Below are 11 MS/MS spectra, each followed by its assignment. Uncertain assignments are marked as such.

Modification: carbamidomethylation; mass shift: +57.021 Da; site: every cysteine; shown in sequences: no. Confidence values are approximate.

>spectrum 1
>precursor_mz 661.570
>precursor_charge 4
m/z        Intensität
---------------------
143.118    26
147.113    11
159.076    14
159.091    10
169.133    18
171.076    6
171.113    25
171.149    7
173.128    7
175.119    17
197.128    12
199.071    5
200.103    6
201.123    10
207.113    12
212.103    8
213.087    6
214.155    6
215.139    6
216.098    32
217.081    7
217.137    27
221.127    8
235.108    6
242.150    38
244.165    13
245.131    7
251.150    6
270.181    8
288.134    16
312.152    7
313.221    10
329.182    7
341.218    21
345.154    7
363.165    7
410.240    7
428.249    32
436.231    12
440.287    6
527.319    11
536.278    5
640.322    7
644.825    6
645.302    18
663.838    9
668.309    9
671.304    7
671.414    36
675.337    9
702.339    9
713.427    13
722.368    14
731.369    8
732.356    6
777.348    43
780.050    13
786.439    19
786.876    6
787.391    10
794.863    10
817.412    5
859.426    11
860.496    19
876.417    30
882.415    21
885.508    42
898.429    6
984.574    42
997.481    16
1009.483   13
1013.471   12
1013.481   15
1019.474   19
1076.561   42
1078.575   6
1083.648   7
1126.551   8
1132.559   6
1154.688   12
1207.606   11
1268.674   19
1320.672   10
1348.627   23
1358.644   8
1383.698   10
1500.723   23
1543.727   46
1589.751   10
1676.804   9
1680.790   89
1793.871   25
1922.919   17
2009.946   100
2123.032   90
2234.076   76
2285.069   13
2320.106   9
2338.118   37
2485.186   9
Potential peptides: {"GTFSQLSELHCDK[Methyl]LHVDPENFR": "good"}
Bond coverage: 15 of 21 | Taxon: Homo sapiens | Measured neutral mass: 2642.251 Da
Annotation:
| m/z | ion |
|---|---|
| 159.08 | b(2) |
| 173.13 | internal LS-CO |
| 175.12 | y(1) |
| 199.07 | internal SE-H2O |
| 201.12 | internal LS |
| 207.11 | internal FS-CO |
| 213.09 | internal DP |
| 214.16 | internal QL-CO |
| 216.10 | internal SQ |
| 217.08 | internal SE |
| 235.11 | internal FS |
| 242.15 | internal QL |
| 251.15 | internal LH |
| 288.13 | b(3)-H2O |
| 312.15 | internal VDP |
| 329.18 | internal SQL |
| 345.15 | internal FSQ-H2O |
| 363.17 | internal FSQ |
| 436.23 | y(3) |
| 645.30 | y(5)-NH3 |
| 777.35 | y(6) |
| 780.05 | y(19)^3 |
| 876.42 | y(7) |
| 1013.48 | y(8) |
| 1268.67 | y(10) |
| 1383.70 | y(11) |
| 1543.73 | y(12) |
| 1680.79 | y(13) |
| 1793.87 | y(14) |
| 1922.92 | y(15) |
| 2009.95 | y(16) |
| 2123.03 | y(17) |
| 2234.08 | y(18)-NH3 |
| 2320.11 | y(19)-H2O |
| 2338.12 | y(19) |
| 2485.19 | y(20) |

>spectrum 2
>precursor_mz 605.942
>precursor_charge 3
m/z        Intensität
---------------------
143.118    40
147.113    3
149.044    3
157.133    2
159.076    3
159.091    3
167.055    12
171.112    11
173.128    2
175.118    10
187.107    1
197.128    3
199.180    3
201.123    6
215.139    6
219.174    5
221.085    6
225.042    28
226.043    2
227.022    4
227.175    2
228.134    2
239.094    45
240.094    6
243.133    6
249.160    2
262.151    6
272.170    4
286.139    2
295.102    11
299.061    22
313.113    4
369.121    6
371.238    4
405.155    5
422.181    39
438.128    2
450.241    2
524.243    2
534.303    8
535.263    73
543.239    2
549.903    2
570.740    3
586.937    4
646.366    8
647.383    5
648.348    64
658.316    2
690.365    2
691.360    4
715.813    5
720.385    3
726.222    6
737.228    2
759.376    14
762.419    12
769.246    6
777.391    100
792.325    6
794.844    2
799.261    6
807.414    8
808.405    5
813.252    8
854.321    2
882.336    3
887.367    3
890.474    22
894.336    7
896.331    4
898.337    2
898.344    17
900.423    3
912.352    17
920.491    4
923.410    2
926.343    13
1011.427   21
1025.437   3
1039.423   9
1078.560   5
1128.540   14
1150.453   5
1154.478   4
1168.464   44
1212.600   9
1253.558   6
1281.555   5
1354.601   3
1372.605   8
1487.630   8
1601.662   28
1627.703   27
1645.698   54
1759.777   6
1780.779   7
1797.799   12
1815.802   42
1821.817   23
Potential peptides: {"GLGTDEDSLIEIICSR + a calcium ion in place of two protons (+37.947 Da) (site open)": "good"}
Measured neutral mass: 1814.804 Da
Annotation:
| m/z | ion |
|---|---|
| 143.12 | a(2) |
| 159.08 | internal GT |
| 171.11 | b(2) |
| 173.13 | internal SL-CO |
| 175.12 | y(1) |
| 199.18 | internal LI-CO |
| 201.12 | internal SL |
| 215.14 | internal IE-CO |
| 227.18 | internal LI |
| 228.13 | b(3) |
| 243.13 | internal IE |
| 262.15 | y(2) |
| 405.16 | y(3)-NH3 |
| 422.18 | y(3) |
| 535.26 | y(4) |
| 586.94 | y(15)^3 |
| 648.35 | y(5) |
| 726.22 | b(7) |
| 759.38 | y(6)-H2O |
| 777.39 | y(6) |
| 794.84 | y(13)^2 |
| 813.25 | b(8) |
| 890.47 | y(7) |
| 898.34 | a(9) |
| 926.34 | b(9) |
| 1011.43 | a(10) |
| 1039.42 | b(10) |
| 1150.45 | b(11)-H2O |
| 1168.46 | b(11) |
| 1253.56 | a(12) |
| 1281.56 | b(12) |
| 1354.60 | y(11)-H2O |
| 1372.61 | y(11) |
| 1487.63 | y(12) |
| 1627.70 | y(14)-H2O |
| 1645.70 | y(14) |
| 1815.80 | p |

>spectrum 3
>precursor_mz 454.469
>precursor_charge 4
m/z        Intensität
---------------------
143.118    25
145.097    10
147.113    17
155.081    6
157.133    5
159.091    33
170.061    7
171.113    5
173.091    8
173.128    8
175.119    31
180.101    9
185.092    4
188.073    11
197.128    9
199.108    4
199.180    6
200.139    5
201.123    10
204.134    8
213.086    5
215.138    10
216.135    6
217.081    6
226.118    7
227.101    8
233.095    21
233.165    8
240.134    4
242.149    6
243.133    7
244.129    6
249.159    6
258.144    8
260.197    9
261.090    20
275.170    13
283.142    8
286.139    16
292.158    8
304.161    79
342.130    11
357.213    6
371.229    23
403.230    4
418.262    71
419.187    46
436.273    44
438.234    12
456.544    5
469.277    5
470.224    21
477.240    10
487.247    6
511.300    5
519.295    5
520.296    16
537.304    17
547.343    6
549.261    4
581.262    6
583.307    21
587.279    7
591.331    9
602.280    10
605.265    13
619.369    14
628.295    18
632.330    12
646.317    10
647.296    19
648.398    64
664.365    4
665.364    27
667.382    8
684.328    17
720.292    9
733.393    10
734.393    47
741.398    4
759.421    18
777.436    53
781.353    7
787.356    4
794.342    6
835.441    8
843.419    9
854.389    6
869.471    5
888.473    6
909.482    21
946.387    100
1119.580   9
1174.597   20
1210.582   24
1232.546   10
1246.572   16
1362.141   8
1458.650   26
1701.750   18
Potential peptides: no confident match
Measured neutral mass: 1813.847 Da

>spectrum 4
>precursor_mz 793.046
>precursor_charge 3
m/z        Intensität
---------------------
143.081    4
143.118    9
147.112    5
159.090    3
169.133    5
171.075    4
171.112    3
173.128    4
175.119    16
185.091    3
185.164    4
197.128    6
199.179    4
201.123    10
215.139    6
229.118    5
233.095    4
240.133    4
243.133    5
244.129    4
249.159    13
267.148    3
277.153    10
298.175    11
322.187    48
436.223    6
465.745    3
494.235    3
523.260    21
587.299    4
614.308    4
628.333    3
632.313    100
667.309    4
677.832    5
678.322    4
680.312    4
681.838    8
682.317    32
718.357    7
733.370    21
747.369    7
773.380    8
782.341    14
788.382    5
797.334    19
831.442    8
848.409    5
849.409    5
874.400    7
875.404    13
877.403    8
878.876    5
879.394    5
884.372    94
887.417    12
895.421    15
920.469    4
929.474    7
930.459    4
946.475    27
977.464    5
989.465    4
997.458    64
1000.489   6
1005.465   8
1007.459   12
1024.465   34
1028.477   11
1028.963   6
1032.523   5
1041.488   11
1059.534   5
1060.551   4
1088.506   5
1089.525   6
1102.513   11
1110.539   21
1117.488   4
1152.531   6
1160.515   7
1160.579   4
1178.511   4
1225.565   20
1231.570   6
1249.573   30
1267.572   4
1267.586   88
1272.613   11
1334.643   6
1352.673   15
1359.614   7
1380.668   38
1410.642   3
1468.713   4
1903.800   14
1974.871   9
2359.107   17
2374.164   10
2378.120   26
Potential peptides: {"EMYK[Methyl]TDLEKDIISDTSGDFR": "fair", "E[Methyl]MYKTDLEKDIISDTSGDFR": "speculative"}
The fragments leave the site open.
Measured neutral mass: 2376.116 Da
Annotation for the leading candidate:
| m/z | ion |
|---|---|
| 173.13 | internal IS-CO |
| 175.12 | y(1) |
| 201.12 | internal IS |
| 215.14 | internal LE-CO |
| 229.12 | internal DL |
| 233.10 | a(2) |
| 243.13 | internal LE |
| 244.13 | internal KD |
| 322.19 | y(2) |
| 494.24 | y(4) |
| 667.31 | b(5) |
| 681.84 | b(11)-H2O^2 |
| 682.32 | y(6) |
| 782.34 | b(6) |
| 797.33 | y(7) |
| 848.41 | b(14)^2 |
| 877.40 | b(7)-H2O |
| 884.37 | y(8) |
| 895.42 | b(7) |
| 997.46 | y(9) |
| 1024.47 | b(8) |
| 1028.48 | b(18)^2 |
| 1110.54 | y(10) |
| 1225.57 | y(11) |
| 1249.57 | b(10)-H2O |
| 1267.59 | b(10) |
| 1352.67 | a(11) |
| 1380.67 | b(11) |

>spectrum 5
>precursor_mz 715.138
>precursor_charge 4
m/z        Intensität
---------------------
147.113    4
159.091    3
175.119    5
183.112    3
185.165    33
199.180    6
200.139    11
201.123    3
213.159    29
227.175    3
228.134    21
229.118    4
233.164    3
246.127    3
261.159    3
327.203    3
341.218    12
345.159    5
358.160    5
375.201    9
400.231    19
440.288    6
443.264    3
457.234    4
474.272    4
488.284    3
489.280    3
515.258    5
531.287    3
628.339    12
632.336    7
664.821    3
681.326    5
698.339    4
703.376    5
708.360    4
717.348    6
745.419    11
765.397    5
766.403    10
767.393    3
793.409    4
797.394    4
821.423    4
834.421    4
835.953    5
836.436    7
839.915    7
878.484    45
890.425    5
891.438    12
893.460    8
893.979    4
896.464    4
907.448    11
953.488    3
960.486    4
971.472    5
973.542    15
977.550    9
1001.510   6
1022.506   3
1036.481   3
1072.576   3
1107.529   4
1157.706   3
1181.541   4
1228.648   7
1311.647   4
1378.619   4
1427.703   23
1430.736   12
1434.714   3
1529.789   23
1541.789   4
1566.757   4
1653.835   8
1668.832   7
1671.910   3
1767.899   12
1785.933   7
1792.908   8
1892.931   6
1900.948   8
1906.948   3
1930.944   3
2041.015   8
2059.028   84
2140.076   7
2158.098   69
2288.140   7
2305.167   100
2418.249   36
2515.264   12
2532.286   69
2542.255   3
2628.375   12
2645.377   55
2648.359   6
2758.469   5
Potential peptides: {"VLINLFVGTDDK[Methyl]NSVNHVIHIDQPR": "fair"}
Measured neutral mass: 2856.523 Da
Annotation:
| m/z | ion |
|---|---|
| 175.12 | y(1) |
| 185.17 | a(2) |
| 199.18 | internal LI-CO |
| 200.14 | internal IN-CO |
| 201.12 | internal ID-CO |
| 213.16 | b(2) |
| 227.18 | internal LI |
| 228.13 | internal IN |
| 229.12 | internal ID |
| 233.16 | internal LF-CO |
| 261.16 | internal LF |
| 341.22 | internal LIN |
| 375.20 | internal NLF |
| 400.23 | y(3) |
| 440.29 | b(4) |
| 443.26 | internal K[Methyl]NSV |
| 474.27 | internal NLFV |
| 488.28 | internal INLF |
| 489.28 | y(8)^2 |
| 515.26 | y(4) |
| 628.34 | y(5) |
| 765.40 | y(6) |
| 835.95 | y(14)^2 |
| 878.48 | y(7) |
| 893.46 | y(15)^2 |
| 977.55 | y(8) |
| 1001.51 | y(17)^2 |
| 1228.65 | y(10) |
| 1767.90 | y(15)-H2O |
| 1785.93 | y(15) |
| 1900.95 | y(16) |
| 2041.02 | y(18)-H2O |
| 2059.03 | y(18) |
| 2140.08 | y(19)-H2O |
| 2158.10 | y(19) |
| 2288.14 | y(20)-NH3 |
| 2305.17 | y(20) |
| 2418.25 | y(21) |
| 2515.26 | y(22)-NH3 |
| 2532.29 | y(22) |
| 2628.38 | y(23)-NH3 |
| 2645.38 | y(23) |
| 2758.47 | y(24) |

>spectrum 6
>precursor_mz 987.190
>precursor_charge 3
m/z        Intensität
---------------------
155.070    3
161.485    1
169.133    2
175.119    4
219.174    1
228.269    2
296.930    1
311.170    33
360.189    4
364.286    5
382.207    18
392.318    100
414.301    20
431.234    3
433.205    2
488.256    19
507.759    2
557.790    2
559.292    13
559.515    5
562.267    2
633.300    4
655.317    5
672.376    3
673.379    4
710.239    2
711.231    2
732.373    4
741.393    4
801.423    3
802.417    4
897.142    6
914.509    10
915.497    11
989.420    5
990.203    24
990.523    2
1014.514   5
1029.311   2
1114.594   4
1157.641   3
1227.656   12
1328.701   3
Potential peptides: {"[Delta:H(2)C(2)]-VGAGAPVYMAAVLEYLTAEILELAGNAAR": "tentative"}
Measured neutral mass: 2958.548 Da
Annotation:
| m/z | ion |
|---|---|
| 175.12 | y(1) |
| 311.17 | b(4) |
| 360.19 | internal PVY |
| 382.21 | b(5) |
| 431.23 | y(4) |
| 488.26 | y(5) |
| 559.29 | y(6) |
| 562.27 | internal PVYMA |
| 633.30 | internal PVYMAA |
| 672.38 | y(7) |
| 741.39 | b(8) |
| 801.42 | y(8) |
| 914.51 | y(9) |
| 1014.51 | b(11) |
| 1227.66 | y(12) |
| 1328.70 | y(13) |

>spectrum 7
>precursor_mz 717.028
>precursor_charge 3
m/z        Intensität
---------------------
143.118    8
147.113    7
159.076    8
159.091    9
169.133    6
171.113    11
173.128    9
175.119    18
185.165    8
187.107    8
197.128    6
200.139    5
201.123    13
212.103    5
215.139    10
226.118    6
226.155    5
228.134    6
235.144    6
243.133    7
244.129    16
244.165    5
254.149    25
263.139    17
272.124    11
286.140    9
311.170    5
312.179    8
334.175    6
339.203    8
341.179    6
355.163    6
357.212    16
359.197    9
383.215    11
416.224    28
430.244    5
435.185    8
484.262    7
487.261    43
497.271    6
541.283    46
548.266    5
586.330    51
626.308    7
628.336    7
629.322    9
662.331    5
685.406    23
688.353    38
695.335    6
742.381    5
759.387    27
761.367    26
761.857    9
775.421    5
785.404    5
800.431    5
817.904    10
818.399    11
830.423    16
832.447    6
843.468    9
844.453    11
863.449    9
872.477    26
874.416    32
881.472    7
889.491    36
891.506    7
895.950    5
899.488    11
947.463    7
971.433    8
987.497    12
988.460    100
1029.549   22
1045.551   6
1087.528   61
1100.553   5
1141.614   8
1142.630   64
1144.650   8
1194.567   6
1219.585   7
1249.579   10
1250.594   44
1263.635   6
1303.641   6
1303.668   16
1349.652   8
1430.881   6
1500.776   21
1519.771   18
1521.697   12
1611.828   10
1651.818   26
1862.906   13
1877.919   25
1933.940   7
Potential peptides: {"ASLSK[Formyl]LGDVYVNDAFGTAHR": "good"}
Bond coverage: 17 of 19 | Measured neutral mass: 2148.062 Da
Annotation:
| m/z | ion |
|---|---|
| 143.12 | internal LG-CO |
| 159.08 | b(2) |
| 171.11 | internal LG |
| 173.13 | internal SL-CO |
| 175.12 | y(1) |
| 201.12 | internal SL |
| 226.12 | internal SK[Formyl]-H2O |
| 235.14 | internal VY-CO |
| 244.13 | internal SK[Formyl] |
| 244.17 | a(3) |
| 254.15 | b(3)-H2O |
| 263.14 | internal VY |
| 272.12 | internal GDV |
| 286.14 | internal LGD |
| 312.18 | y(2) |
| 339.20 | internal LSK[Formyl]-H2O |
| 341.18 | b(4)-H2O |
| 357.21 | internal LSK[Formyl] |
| 359.20 | b(4) |
| 383.22 | y(3) |
| 435.19 | internal GDVY |
| 484.26 | y(4) |
| 497.27 | b(5)-H2O |
| 541.28 | y(5) |
| 629.32 | b(12)-H2O^2 |
| 688.35 | y(6) |
| 759.39 | y(7) |
| 761.37 | y(14)^2 |
| 817.90 | y(15)^2 |
| 818.40 | y(15)^2 iso1 |
| 874.42 | y(8) |
| 881.47 | b(9)-H2O |
| 895.95 | y(16)^2 |
| 899.49 | b(9) |
| 971.43 | y(9)-NH3 |
| 987.50 | y(18)-NH3^2 |
| 988.46 | y(9) |
| 1087.53 | y(10) |
| 1250.59 | y(11) |
| 1349.65 | y(12) |
| 1521.70 | y(14) |
| 1877.92 | y(17) |

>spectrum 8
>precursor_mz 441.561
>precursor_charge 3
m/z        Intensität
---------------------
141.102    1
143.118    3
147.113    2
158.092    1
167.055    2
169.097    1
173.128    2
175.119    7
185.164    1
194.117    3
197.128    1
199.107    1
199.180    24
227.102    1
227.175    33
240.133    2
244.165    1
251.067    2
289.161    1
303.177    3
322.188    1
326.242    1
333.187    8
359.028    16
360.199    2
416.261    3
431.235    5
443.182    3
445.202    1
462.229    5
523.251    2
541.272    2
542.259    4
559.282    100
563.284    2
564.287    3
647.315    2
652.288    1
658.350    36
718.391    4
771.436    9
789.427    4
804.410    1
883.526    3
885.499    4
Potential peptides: {"SK[Methyl]FADLSEAANR": "tentative", "SKFAD[Methyl]LSEAANR": "speculative"}
The fragments leave the site open.
Measured neutral mass: 1321.661 Da
Annotation for the leading candidate:
| m/z | ion |
|---|---|
| 158.09 | y(1)-NH3 |
| 175.12 | y(1) |
| 289.16 | y(2) |
| 360.20 | y(3) |
| 431.24 | y(4) |
| 542.26 | y(5)-H2O |
| 563.28 | b(5) |
| 647.32 | y(6) |
| 658.35 | b(6)-H2O |

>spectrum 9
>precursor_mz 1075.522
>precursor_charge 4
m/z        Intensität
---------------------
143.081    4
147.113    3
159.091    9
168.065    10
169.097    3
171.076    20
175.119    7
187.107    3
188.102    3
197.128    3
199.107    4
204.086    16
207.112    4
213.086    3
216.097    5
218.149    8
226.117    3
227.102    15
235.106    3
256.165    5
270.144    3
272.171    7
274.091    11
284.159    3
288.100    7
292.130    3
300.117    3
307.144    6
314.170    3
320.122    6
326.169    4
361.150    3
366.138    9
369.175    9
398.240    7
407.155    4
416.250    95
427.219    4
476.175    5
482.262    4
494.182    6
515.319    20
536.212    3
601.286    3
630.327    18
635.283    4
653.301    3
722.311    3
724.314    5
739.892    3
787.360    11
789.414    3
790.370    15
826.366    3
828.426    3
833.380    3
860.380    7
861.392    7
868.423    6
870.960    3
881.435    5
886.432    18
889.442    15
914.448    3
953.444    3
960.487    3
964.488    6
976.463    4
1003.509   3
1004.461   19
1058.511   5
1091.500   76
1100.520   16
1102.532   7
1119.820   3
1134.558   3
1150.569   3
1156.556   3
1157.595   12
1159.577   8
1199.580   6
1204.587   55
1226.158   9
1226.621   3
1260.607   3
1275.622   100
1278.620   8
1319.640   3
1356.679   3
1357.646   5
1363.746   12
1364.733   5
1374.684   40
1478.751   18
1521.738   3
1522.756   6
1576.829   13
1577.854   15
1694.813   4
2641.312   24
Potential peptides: {"TPEVTCVVVDVSQEDPEVQFNWYVDGVEVHNAK[Formyl]TKPR": "speculative", "TPEVTCVVVDVSQEDPEVQFNWYVDGVEVHNAKTK[Formyl]PR": "speculative"}
The fragments leave the site open.
Measured neutral mass: 4298.059 Da
Annotation for the leading candidate:
| m/z | ion |
|---|---|
| 159.09 | immonium W |
| 175.12 | y(1) |
| 199.11 | b(2) |
| 272.17 | y(2) |
| 314.17 | internal VVD |
| 326.17 | internal PEV |
| 427.22 | b(4) |
| 739.89 | y(13)^2 |
| 787.36 | b(7) |
| 789.41 | y(14)^2 |
| 868.42 | b(8)-H2O |
| 870.96 | y(15)^2 |
| 886.43 | b(8) |
| 1100.52 | b(10) |
| 1199.58 | b(11) |
| 1204.59 | y(31)^3 |
| 1363.75 | y(12) |
| 1478.75 | y(13) |
| 1577.85 | y(14) |
| 2641.31 | y(22) |

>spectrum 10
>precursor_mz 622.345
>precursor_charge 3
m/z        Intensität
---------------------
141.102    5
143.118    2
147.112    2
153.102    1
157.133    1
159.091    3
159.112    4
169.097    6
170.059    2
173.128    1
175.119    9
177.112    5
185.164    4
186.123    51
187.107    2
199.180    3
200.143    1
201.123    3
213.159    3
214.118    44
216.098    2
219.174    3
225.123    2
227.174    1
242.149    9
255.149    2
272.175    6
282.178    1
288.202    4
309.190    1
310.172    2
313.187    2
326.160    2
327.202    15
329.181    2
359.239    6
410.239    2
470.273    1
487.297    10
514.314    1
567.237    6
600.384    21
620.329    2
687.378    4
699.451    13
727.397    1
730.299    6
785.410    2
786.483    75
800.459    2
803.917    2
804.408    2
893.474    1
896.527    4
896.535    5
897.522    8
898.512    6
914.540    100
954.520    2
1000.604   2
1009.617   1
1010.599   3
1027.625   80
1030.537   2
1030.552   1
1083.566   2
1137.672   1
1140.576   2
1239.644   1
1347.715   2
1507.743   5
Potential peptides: {"WLLAAAGVEFEEK[Methyl]FIK": "speculative", "WLLAAAGVEFE[Methyl]EKFIK": "speculative", "WLLAAAGVEFEE[Methyl]KFIK": "speculative"}
The fragments leave the site open.
Measured neutral mass: 1864.013 Da
Annotation for the leading candidate:
| m/z | ion |
|---|---|
| 147.11 | y(1) |
| 159.09 | immonium W |
| 272.18 | a(2) |
| 620.33 | y(10)^2 |
| 893.47 | b(9)-H2O |
| 954.52 | y(7) |
| 1083.57 | y(8) |
| 1239.64 | y(10) |

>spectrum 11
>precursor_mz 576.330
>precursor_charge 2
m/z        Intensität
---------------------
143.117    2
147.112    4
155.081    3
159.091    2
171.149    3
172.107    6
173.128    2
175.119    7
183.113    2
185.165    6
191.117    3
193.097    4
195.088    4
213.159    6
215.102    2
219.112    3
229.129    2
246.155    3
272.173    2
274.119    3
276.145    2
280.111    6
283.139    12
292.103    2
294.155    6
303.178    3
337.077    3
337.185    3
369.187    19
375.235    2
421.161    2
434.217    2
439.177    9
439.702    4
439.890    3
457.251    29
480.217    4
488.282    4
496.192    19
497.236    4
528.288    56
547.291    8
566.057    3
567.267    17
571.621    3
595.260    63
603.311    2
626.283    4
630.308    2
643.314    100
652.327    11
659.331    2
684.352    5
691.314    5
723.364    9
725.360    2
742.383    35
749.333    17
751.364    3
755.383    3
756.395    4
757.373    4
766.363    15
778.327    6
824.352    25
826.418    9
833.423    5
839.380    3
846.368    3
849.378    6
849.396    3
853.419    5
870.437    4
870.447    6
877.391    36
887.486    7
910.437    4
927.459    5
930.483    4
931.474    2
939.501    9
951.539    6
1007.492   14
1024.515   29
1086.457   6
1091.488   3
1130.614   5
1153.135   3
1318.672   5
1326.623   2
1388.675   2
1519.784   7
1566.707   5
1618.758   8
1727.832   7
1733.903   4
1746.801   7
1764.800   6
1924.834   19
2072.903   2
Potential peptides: {"VLIAAHGN[Deamidated]SLR": "fair"}
Measured neutral mass: 1150.645 Da
Annotation:
| m/z | ion |
|---|---|
| 175.12 | y(1) |
| 185.17 | a(2) |
| 213.16 | b(2) |
| 369.19 | y(7)-H2O^2 |
| 375.24 | y(3) |
| 547.29 | y(5) |
| 684.35 | y(6) |
| 755.38 | y(7) |
| 826.42 | y(8) |
| 939.50 | y(9) |

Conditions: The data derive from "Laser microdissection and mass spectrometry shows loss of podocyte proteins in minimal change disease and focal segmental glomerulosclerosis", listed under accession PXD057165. Taxon: Homo sapiens. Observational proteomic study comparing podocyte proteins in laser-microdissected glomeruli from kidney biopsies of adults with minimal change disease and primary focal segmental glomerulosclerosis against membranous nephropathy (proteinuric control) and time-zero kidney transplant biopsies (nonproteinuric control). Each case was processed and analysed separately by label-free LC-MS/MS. FFPE kidney sections on PEN slides, deparaffinized; glomeruli laser-microdissected; proteins extracted by heating at 98°C in Tris/zwittergent, reduced with TCEP, alkylated with iodoacetamide, digested with trypsin/LysC; label-free LC-MS/MS on Q Exactive. Experimental condition: material: kidney glomeruli (laser-microdissected, FFPE biopsy); clinical group: membranous nephropathy. enzyme=trypsin. Measurements were performed with Q Exactive as the instrument.